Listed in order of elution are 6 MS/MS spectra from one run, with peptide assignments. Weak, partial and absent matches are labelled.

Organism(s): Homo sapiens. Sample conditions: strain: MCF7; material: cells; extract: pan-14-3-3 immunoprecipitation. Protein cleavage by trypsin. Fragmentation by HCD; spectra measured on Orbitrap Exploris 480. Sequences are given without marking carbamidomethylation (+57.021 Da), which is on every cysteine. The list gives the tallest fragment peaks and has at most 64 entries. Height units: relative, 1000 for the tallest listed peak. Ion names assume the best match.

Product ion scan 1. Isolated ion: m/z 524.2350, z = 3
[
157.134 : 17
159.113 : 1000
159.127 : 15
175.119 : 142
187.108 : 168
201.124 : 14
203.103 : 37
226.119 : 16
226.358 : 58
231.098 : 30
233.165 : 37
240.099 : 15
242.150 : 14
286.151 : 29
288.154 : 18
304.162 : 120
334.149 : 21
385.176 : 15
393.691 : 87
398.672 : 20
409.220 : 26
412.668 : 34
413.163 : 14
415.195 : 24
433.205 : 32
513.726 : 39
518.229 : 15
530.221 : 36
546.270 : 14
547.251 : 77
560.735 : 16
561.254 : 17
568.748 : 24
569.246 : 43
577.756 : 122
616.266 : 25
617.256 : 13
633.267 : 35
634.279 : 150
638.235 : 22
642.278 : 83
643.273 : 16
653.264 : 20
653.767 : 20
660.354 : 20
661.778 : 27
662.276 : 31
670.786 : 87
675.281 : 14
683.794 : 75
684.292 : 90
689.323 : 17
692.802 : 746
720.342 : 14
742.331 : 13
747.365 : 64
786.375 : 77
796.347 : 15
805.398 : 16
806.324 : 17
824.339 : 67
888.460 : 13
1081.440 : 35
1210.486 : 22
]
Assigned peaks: none made
Leading candidate: no confident match
Precursor neutral mass: 1569.683 Da

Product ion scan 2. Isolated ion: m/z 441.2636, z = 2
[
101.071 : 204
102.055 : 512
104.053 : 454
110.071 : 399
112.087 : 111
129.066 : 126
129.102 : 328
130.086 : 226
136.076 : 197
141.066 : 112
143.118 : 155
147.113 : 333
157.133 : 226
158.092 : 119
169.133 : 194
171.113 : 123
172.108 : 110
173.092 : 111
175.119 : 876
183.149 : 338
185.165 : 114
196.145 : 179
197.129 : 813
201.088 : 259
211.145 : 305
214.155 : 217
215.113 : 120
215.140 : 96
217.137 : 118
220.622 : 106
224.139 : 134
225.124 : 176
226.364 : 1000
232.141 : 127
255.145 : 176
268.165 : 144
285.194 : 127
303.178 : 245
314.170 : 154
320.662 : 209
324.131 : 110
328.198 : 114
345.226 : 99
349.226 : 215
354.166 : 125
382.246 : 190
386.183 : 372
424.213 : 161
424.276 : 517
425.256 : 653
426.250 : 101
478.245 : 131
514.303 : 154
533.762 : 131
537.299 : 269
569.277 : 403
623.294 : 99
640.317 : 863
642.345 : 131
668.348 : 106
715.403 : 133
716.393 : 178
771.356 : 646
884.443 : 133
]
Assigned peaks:
ion	m/z
y1	175.119
y2	232.141
y3	345.226
b4	424.213
b5	537.299
y1-NH3	158.092
y2-NH3	215.113
y3-NH3	328.198
a2	171.113
a3	268.165
immonium Q	101.071
immonium R-NH3	112.087
Leading candidate: TPPQLLGR [low, 55%]
Precursor neutral mass: 880.513 Da

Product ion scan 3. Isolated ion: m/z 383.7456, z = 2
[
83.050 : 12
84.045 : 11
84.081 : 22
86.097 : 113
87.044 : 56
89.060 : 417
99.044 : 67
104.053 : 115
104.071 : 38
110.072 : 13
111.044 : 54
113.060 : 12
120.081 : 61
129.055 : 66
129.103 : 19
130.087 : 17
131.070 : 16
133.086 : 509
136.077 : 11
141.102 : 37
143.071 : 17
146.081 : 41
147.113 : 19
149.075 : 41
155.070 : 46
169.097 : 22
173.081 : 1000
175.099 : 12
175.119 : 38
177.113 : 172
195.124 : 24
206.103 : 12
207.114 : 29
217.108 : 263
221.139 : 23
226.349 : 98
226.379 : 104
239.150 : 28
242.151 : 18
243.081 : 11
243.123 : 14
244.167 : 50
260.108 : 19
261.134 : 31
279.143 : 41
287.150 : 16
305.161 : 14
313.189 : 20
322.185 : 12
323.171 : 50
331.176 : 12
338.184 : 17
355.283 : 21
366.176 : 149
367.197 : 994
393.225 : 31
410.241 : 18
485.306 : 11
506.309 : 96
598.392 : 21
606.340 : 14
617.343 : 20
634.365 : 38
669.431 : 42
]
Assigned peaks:
ion	m/z
y1	147.113
y2	244.167
y4	485.306
y5	598.392
y6	669.431
b2	169.097
b4	410.241
y1-H2O	129.103
y1-NH3	130.087
a2	141.102
immonium Q-NH3	84.045
immonium K-NH3	84.081
immonium L/I	86.097
Leading candidate: PALQLPK [high, 85%]
Mass error: +2.3 ppm
Bonds covered: 6 of 6
Protein match: Forkhead box protein K1 (FOXK1, P85037)
Taxon: Homo sapiens
Precursor neutral mass: 765.477 Da
Stretches of unproven order: none

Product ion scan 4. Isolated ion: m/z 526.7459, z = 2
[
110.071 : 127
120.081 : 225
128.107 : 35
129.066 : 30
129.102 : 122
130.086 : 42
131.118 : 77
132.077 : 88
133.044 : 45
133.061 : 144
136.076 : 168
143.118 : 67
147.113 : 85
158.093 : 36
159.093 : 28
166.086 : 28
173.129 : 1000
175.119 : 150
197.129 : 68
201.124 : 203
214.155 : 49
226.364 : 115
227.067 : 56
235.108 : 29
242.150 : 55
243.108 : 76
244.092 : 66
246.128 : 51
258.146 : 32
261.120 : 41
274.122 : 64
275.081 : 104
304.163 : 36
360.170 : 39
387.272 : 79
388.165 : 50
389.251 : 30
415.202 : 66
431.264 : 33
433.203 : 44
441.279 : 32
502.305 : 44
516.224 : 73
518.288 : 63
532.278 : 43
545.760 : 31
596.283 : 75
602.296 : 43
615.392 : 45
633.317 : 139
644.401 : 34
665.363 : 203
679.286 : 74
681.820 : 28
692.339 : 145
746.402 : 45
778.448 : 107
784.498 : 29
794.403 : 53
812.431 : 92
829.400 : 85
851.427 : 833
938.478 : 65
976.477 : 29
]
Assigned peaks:
ion	m/z
y1	133.061
y2	261.120
b3	275.081
b4	388.165
b5	516.224
b6	679.286
y2-H2O	243.108
y2-NH3	244.092
a1	133.044
a4	360.170
immonium Y	136.076
Leading candidate: CGGIQYLQN [high, 90%]
Mass error: +1.5 ppm
Bonds covered: 6 of 8
Protein match: Unconventional myosin-VI (MYO6, Q9UM54)
Taxon: Homo sapiens
Precursor neutral mass: 1051.477 Da
Stretches of unproven order: C1-G3

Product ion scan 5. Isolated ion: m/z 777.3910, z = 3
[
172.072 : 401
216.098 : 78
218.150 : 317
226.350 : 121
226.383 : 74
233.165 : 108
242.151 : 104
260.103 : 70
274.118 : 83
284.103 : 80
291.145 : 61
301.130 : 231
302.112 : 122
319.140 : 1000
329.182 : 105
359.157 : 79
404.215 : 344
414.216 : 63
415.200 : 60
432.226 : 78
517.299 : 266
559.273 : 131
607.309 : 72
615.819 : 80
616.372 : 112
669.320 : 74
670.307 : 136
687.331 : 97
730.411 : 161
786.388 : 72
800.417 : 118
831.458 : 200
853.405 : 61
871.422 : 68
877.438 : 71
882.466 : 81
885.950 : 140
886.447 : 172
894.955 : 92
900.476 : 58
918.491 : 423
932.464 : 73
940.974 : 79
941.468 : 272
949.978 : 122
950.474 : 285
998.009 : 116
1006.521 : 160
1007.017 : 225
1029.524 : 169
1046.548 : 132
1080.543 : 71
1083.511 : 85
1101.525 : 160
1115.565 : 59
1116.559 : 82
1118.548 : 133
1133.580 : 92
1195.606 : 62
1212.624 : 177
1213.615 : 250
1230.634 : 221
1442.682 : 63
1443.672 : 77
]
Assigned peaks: none made
Leading candidate: no confident match
Precursor neutral mass: 2329.151 Da

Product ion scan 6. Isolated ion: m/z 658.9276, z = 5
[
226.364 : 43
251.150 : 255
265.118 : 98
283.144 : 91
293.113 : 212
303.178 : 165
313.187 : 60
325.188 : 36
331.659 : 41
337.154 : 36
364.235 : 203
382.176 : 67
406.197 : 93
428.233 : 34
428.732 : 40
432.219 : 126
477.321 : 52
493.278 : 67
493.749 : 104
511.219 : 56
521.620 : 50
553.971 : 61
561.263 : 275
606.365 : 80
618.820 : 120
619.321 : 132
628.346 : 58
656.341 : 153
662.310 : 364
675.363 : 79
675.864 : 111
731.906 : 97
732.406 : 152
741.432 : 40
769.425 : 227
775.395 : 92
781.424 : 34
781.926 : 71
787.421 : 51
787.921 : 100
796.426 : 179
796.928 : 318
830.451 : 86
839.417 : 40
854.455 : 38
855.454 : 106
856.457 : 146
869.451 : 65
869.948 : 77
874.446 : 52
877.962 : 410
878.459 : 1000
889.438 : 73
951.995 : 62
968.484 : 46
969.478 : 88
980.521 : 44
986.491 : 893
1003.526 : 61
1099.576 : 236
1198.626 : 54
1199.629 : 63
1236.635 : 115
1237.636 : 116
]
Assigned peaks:
ion	m/z
y2	303.178
y3	432.219
y4	561.263
y5	662.310
y5^2+	331.659
y6	775.395
y7	889.438
y8	986.491
y8^2+	493.749
y9	1099.576
y10	1236.635
y10^2+	618.820
y11^2+	675.363
y12^2+	731.906
y13^2+	796.426
y14^2+	877.962
b21^3+	839.417
y8-H2O	968.484
y13-H2O^2+	787.421
y13-NH3^2+	787.921
y14-NH3^2+	869.451
b6-NH3^2+	337.154
internal-LH	251.150
internal-YE-CO	265.118
internal-YE	293.113
internal-LPN	325.188
internal-ILH	364.235
internal-AFY	382.176
internal-YEI	406.197
internal-ILHL	477.321
internal-EILH	493.278
internal-AFYE	511.219
y10^2+ M+1	619.321
y11^2+ M+1	675.864
y12^2+ M+1	732.406
y13^2+ M+1	796.928
y14-NH3^2+ M+1	869.948
y10 M+1	1237.636
Leading candidate: ADNKFNKEQQN[+0.9840]AFYEILHLPNLTEEQR [very low, 35%]; alternatively ADN[+0.9840]KFNKEQQNAFYEILHLPNLTEEQR [very low, 20%]; alternatively ADNKFN[+0.9840]KEQQNAFYEILHLPNLTEEQR [very low, 20%]; alternatively ADNKFNKEQQ[+0.9840]NAFYEILHLPNLTEEQR [very low, 5%]
Positional isomers that this scan does not fully resolve.
Precursor neutral mass: 3289.602 Da